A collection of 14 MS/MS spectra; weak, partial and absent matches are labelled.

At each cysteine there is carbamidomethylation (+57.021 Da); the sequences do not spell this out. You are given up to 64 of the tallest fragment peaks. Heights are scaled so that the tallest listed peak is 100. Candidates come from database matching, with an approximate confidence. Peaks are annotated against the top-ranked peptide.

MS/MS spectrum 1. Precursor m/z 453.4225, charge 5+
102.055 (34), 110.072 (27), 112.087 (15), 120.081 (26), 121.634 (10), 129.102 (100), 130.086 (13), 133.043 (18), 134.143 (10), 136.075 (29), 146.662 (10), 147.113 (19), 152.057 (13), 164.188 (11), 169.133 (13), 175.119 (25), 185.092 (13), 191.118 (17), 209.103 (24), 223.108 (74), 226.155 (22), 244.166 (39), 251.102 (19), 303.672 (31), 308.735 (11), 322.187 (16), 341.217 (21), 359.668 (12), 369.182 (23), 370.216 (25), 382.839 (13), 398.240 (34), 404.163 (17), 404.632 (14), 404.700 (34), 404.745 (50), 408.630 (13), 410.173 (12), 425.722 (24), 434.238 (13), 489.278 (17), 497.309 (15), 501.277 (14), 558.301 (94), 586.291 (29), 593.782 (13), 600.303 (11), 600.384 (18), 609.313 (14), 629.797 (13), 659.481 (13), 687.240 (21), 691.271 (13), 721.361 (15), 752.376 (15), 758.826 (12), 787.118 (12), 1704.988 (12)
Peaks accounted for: no ion series assigned
Suggested sequence: not identified

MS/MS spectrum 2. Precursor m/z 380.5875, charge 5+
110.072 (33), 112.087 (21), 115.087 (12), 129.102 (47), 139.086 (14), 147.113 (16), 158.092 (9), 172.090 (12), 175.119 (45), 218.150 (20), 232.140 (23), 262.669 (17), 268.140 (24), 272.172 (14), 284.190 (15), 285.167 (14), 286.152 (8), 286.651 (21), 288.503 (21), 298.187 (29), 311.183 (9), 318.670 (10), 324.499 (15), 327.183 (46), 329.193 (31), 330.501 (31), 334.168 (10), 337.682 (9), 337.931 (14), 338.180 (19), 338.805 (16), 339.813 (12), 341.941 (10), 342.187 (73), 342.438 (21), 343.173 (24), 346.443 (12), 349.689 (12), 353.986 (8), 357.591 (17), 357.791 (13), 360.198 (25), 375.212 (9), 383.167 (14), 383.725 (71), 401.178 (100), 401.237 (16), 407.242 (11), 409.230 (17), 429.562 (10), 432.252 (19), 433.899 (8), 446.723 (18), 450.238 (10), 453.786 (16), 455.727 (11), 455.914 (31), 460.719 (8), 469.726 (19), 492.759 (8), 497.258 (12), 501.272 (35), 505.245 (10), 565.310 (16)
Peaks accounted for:
  110.072 immonium H
  112.087 immonium R-NH3
  158.092 y_1-NH3
  172.090 y_3-NH3++
  175.119 y_1
  232.140 y_2
  268.140 b_2-H2O
  285.167 int(QR)
  286.152 b_2
  288.503 y_7+++
  318.670 y_5-NH3++
  327.183 y_5++
  334.168 b_5-H2O++
  342.187 y_3-H2O
  343.173 b_5++
  360.198 y_3
  375.212 y_6-NH3++
  383.167 b_3-H2O
  383.725 y_6++
  401.178 b_3
  432.252 y_7++
  469.726 b_8-H3PO4++
  497.258 y_4
Suggested sequence: ERDQRPSS(+79.97)PIRHQGR
Estimated confidence: 0.70
Also possible: ERDQRPS(+79.97)SPIRHQGR (prob. 0.25)
Positional isomers that this scan does not fully resolve.

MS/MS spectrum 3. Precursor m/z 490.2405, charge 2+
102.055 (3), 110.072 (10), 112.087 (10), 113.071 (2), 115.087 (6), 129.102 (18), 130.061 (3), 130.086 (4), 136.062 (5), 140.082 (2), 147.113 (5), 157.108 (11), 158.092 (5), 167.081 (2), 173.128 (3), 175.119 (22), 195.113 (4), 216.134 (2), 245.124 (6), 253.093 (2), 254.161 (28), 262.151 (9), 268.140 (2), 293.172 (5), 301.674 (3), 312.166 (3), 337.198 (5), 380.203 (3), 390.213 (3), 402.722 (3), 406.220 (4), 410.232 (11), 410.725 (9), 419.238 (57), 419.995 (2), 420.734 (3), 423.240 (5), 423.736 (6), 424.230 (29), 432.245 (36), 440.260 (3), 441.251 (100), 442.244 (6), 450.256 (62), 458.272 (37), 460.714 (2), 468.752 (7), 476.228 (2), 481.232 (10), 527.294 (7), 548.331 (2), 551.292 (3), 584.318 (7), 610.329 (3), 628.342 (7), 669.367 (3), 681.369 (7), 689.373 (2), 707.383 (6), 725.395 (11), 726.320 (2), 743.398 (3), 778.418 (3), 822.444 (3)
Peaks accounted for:
  110.072 immonium H
  112.087 immonium R-NH3
  157.108 y_1-H2O
  158.092 y_1-NH3
  175.119 y_1
  245.124 y_2-NH3
  262.151 y_2
  441.251 p-H3PO4++
  481.232 p-H2O++
  527.294 y_4
  610.329 y_5-H2O
  628.342 y_5
  707.383 b_7-H3PO4
Suggested sequence: AS(+79.97)LTKHSR
Estimated confidence: 0.90
Also possible: TPS(+79.97)RVPSR (prob. 0.05)
Another sequence also explains some of the peaks.
Calculated mass: 978.4648 Da
Intensity explained: 32%

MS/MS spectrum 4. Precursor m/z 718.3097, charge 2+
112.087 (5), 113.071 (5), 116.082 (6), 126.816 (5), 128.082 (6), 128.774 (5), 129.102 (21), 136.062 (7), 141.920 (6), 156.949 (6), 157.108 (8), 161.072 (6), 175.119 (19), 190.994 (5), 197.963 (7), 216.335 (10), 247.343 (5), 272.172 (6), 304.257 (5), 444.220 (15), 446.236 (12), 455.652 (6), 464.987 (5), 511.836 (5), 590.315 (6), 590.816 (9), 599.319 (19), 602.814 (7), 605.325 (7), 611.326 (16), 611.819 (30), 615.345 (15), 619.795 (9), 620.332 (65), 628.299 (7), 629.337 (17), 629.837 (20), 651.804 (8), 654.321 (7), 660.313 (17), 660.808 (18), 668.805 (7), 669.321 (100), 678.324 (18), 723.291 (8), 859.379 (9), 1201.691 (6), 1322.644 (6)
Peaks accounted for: no ion series assigned
Suggested sequence: unknown

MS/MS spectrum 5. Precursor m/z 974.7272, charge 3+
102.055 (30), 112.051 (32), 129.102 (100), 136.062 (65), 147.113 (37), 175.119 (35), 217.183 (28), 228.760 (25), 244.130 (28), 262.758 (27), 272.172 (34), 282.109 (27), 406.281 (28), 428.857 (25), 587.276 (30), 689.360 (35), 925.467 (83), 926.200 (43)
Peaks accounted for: no ion series assigned
Suggested sequence: unidentified

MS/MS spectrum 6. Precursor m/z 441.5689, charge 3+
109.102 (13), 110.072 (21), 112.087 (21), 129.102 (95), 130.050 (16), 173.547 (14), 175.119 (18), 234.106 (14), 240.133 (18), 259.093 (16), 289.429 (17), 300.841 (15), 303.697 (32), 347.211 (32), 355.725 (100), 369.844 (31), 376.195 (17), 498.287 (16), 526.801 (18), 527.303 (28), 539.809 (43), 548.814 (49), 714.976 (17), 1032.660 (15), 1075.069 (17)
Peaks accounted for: no ion series assigned
Suggested sequence: unknown

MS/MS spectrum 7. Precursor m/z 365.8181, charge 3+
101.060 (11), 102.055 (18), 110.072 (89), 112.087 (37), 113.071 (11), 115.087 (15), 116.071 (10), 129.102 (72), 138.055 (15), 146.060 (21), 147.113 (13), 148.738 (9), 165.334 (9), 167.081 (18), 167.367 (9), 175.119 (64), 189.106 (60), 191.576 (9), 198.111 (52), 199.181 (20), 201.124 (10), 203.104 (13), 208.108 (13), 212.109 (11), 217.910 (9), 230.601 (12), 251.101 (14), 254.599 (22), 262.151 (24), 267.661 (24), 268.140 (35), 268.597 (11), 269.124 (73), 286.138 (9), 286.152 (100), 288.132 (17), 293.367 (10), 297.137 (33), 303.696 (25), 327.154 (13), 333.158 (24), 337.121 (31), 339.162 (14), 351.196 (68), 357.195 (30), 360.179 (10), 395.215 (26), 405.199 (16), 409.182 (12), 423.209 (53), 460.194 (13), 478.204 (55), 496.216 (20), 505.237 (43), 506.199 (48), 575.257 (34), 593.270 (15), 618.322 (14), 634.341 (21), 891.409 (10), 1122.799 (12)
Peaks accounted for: no ion series assigned
Suggested sequence: not identified

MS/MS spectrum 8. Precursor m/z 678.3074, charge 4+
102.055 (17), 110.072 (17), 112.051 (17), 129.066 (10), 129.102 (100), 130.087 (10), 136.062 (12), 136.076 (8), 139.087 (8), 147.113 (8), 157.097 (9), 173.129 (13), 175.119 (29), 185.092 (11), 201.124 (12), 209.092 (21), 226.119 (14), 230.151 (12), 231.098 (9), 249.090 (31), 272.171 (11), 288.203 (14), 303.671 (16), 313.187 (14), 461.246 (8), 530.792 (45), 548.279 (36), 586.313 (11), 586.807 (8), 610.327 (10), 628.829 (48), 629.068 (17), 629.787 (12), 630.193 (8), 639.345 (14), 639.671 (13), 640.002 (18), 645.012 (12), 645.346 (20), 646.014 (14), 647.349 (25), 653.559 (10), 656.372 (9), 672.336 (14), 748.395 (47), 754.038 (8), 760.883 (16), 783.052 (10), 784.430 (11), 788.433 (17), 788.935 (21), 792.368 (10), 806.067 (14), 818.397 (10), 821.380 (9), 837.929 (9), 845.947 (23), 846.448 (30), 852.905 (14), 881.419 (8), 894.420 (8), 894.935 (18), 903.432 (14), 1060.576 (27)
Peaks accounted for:
  102.055 immonium E
  175.119 y_1
  185.092 b_2-CH4SO
  249.090 b_2
  313.187 int(PSK)
  461.246 y_4
  530.792 y_10++
  548.279 y_5
  586.313 y_11-H2O++
  586.807 y_11-H2O++ iso1
  647.349 y_6
  748.395 y_7
  760.883 y_14++
  792.368 y_21+++
  818.397 y_15++
  821.380 y_22+++
  852.905 y_16-H3PO4++
  903.432 y_17-H3PO4++
  1060.576 y_10
Suggested sequence: M(+15.99)TSLETKTS(+79.97)DTETEPSKTVSTANR
Estimated confidence: 0.70
Also possible: M(+15.99)TSLETKT(+79.97)SDTETEPSKTVSTANR (prob. 0.15)
Positional isomers that this scan does not fully resolve.

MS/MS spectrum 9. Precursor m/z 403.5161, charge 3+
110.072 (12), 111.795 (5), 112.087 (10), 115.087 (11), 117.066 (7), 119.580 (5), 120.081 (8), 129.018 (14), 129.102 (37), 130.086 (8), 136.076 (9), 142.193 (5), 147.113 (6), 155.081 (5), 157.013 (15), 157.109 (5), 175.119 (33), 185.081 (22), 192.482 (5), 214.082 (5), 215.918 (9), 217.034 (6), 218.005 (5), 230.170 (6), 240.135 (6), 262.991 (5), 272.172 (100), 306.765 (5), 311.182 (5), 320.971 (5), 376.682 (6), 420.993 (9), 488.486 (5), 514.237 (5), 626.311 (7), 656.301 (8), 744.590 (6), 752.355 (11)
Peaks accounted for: no ion series assigned
Suggested sequence: not identified

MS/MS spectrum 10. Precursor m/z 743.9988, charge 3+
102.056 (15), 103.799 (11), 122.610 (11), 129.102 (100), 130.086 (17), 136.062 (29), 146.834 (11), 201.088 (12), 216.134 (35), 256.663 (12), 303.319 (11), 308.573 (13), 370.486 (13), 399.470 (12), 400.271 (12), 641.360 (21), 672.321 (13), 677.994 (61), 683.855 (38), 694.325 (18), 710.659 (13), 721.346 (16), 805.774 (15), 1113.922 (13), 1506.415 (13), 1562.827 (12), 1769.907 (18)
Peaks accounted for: no ion series assigned
Suggested sequence: no peptide assigned

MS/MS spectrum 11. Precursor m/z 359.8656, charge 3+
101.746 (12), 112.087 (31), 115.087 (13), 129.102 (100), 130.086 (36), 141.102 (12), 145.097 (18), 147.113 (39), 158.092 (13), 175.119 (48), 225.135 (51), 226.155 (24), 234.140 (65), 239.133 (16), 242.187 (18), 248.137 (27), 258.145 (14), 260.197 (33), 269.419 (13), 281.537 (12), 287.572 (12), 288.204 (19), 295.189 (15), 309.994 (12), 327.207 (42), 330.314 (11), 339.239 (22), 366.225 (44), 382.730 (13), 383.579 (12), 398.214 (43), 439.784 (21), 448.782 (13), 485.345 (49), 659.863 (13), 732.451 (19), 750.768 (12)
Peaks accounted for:
  112.087 immonium R-NH3
  129.102 y_1-H2O
  130.086 y_1-NH3
  145.097 a_2
  147.113 y_1
  242.187 y_2-H2O
  248.137 b_5-H3PO4++
  260.197 y_2
  327.207 p-H3PO4+++
  339.239 int(PKL)
  398.214 b_4-H3PO4
  439.784 y_8-H3PO4++
  485.345 y_4
Suggested sequence: TARS(+79.97)PPKLK
Estimated confidence: 0.90
Also possible: T(+79.97)ARSPPKLK (prob. 0.05)
Positional isomers that this scan does not fully resolve.
Calculated mass: 1076.5743 Da
Intensity explained: 49%

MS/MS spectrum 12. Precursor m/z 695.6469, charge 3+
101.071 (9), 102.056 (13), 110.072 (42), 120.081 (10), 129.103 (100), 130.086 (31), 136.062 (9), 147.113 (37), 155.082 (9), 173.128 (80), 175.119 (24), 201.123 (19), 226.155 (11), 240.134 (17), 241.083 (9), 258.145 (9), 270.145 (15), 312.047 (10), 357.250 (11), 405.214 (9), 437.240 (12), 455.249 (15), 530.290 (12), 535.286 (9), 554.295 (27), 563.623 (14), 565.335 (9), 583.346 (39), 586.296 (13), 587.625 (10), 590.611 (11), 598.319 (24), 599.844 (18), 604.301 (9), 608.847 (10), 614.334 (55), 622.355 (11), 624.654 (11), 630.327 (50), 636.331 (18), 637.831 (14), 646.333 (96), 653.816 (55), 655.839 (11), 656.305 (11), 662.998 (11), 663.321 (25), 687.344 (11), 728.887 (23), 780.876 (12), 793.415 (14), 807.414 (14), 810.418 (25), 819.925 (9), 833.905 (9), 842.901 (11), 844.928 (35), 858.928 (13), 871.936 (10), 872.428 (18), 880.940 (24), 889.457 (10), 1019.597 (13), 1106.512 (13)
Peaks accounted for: no ion series assigned
Suggested sequence: unassigned

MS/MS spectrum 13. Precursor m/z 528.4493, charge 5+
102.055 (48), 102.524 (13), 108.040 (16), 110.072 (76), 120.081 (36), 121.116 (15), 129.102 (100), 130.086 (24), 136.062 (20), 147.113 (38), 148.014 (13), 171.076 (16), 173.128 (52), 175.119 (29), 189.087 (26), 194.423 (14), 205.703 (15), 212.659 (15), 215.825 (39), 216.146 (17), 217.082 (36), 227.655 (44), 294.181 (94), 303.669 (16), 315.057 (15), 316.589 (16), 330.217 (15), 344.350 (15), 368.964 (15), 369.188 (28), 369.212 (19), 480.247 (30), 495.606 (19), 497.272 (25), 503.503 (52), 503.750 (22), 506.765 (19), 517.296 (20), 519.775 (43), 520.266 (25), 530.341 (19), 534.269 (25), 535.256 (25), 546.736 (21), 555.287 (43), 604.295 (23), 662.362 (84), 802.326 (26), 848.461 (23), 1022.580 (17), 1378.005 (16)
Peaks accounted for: no ion series assigned
Suggested sequence: no peptide assigned

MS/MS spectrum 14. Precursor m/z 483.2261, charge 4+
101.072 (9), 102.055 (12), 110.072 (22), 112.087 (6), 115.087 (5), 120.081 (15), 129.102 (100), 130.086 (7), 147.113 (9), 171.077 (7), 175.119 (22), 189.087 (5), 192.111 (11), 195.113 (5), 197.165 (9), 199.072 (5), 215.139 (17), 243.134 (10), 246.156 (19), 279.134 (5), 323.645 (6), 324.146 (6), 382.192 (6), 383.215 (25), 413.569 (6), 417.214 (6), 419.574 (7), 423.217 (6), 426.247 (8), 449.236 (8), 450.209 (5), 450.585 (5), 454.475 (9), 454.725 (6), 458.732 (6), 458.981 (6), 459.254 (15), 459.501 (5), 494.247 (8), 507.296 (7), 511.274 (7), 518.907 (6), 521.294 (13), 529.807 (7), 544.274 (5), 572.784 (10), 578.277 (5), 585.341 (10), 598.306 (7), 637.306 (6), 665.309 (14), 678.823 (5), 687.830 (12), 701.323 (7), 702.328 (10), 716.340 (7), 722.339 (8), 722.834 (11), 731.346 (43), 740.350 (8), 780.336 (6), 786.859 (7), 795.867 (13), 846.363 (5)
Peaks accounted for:
  101.072 immonium Q
  102.055 immonium E
  110.072 immonium H
  112.087 immonium R-NH3
  120.081 immonium F
  175.119 y_1
  192.111 y_3++
  246.156 y_2
  383.215 y_3
  458.732 p-H3PO4++++
  458.981 p-H3PO4++++ iso1
  494.247 y_4-NH3
  511.274 y_4
  544.274 b_10-H3PO4++
  572.784 y_10-H3PO4++
  598.306 y_5
  637.306 y_11-H3PO4++
  687.830 y_12-H3PO4++
  731.346 y_13-H3PO4++
  780.336 y_13++
  795.867 y_14-H3PO4++
Suggested sequence: KLESTESRSS(+79.97)FSQHAR
Estimated confidence: 0.30
Also possible: KLESTES(+79.97)RSSFSQHAR (prob. 0.30); KLESTESRS(+79.97)SFSQHAR (prob. 0.30)
Positional isomers that this scan does not fully resolve.

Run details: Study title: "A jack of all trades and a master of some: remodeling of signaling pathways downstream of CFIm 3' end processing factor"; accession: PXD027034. Sample source (organism): Homo sapiens. MS/MS acquired on Q Exactive HF.